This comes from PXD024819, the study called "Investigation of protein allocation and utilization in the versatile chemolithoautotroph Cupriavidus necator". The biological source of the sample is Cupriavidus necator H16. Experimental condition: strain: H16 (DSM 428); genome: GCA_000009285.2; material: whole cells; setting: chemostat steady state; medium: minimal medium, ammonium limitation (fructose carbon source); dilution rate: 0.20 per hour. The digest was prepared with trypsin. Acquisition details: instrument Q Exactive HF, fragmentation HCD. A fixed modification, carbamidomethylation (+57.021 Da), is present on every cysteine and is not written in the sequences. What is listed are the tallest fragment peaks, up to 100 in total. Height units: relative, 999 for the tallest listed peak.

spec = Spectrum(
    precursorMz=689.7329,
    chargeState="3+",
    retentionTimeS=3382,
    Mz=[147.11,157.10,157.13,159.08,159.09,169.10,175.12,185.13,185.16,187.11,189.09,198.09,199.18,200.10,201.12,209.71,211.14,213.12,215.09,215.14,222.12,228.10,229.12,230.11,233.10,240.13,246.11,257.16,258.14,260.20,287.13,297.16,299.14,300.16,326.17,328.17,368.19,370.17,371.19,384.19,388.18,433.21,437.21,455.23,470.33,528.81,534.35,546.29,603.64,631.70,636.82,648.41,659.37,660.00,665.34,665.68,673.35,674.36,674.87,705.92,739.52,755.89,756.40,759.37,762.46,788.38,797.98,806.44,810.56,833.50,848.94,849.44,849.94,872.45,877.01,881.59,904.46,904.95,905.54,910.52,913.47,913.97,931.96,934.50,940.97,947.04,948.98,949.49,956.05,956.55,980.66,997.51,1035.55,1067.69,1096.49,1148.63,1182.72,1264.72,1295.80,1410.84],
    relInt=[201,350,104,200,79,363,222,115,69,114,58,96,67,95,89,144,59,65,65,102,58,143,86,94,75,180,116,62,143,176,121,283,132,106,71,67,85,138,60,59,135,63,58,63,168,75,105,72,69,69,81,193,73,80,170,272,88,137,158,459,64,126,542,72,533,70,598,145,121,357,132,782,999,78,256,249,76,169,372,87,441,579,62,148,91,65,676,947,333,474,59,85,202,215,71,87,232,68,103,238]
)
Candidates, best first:
1. GVTGSAAIDLDSVAARLPLIK | almost certain, 99%
Calculated mass: 2066.1736 Da; Intensity explained: 37%; Source protein: Tryptophan synthase alpha chain (trpA, Q0K8H7); Protein's organism: Cupriavidus necator
Peak identities: y15++ 797.98, y14++ 762.46, y19++ isotope 956.55, y13++ 705.92, y16++ 833.50, b2 157.10, y19++ 956.05, b4-H2O 297.16, y17++ 877.01, y8 881.59, y13 1410.84, y11 1182.72, y10 1067.69, y1 147.11, y12++ 648.41, b3-H2O 240.13, y2 260.20, y4 470.33, b3 258.14, internal TGS-H2O 228.10, internal GSAA 287.13, y7 810.56, internal TGS 246.11, internal AID 300.16, y10++ 534.35, y12 1295.80, internal SAA 230.11, y19-H2O++ 947.04, y6 739.52, b6-H2O 455.23, internal AAID 371.19, y9 980.66, b5-H2O 384.19